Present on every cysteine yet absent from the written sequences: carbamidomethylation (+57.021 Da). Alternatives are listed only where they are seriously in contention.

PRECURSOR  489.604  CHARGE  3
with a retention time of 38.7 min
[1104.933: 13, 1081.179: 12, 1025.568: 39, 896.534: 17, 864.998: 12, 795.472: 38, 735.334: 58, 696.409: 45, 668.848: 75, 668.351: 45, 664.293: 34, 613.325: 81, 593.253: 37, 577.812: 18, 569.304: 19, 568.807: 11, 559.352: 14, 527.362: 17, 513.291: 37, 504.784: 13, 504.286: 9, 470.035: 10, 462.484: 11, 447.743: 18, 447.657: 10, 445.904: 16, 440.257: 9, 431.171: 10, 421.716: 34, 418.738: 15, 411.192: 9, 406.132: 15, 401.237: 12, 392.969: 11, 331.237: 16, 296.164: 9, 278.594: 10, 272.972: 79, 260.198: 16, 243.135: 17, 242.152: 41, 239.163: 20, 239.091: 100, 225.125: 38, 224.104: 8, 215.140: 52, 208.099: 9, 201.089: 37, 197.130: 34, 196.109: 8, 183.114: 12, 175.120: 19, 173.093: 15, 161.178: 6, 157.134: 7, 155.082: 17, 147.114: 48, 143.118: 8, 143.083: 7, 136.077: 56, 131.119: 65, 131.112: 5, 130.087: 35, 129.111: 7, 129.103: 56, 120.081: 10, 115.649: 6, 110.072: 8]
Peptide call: LQAQ(+0.98)ETVHEVALK
Certainty: 99%
Monoisotopic mass: 1465.7777 Da; Intensity explained: 42%; Source protein: Kinesin heavy chain isoform 5A (KIF5A, Q12840); Precursor neutral mass: 1465.790 Da; Order taken from the database: L1-Q2, E9-V10
Matched peaks: 147.114 [y1 +K]; 260.198 [y2 +L]; 331.237 [y3 +A]; 559.352 [y5 +EV]; 696.409 [y6 +H]; 795.472 [y7 +V]; 896.534 [y8 +T]; 1025.568 [y9 +E]; 513.291 [y9++]; 577.812 [y10++ +Q(+0.98)]; 613.325 [y11++ +A]; 242.152 [b2 +LQ]; 129.103 [y1-H2O]; 130.087 [y1-NH3]; 440.257 [y8-NH3++]; 504.286 [y9-H2O++]; 568.807 [y10-H2O++]; 569.304 [y10-NH3++]; 668.351 [y12-H2O++]; 668.848 [y12-NH3++]; 225.125 [b2-NH3]; 296.164 [b3-NH3]; 110.072 [imm. H]

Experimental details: Sample from Homo sapiens. Protein digestion was performed with trypsin. The method of fragmentation was HCD.